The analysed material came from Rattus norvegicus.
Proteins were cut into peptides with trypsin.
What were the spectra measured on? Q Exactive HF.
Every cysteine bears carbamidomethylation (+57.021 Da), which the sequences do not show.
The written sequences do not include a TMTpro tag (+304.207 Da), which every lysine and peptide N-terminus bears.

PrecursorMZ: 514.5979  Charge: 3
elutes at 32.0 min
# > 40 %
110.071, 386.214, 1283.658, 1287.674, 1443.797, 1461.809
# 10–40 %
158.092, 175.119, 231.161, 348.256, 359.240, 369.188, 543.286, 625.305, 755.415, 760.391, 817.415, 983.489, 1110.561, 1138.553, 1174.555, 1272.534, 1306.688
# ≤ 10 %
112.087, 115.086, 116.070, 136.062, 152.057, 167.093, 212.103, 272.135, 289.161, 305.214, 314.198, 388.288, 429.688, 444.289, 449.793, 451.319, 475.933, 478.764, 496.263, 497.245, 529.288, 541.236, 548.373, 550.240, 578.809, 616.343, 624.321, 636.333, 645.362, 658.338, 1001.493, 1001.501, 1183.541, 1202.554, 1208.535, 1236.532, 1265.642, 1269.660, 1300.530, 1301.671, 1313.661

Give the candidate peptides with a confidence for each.
RPS[+79.9663]GGSQEALR
Conf.: 99%

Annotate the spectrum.
112.087 imm R-NH3 | 158.092 y(1)-NH3+ | 175.119 y(1)+ | 231.161 b(1)++ | 305.214 whole tag | 314.198 b(3)-H3PO4++ | 359.240 y(3)+ | 478.764 b(7)-H3PO4++ | 541.236 y(10)++ | 543.286 b(8)-H3PO4++ | 578.809 b(9)-H3PO4++ | 616.343 y(5)+ | 760.391 y(7)+ | 817.415 y(8)+ | 983.489 y(10)-H3PO4+ | 1183.541 b(8)+

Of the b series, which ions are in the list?
b1 and b8.

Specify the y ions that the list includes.
y1, y3, y5, y7, y8 and y10.

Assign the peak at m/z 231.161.
The ion b(1)++ gives the peak at m/z 231.161; it corresponds to the first residue (R), charge 2+.

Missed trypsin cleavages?
No missed cleavages.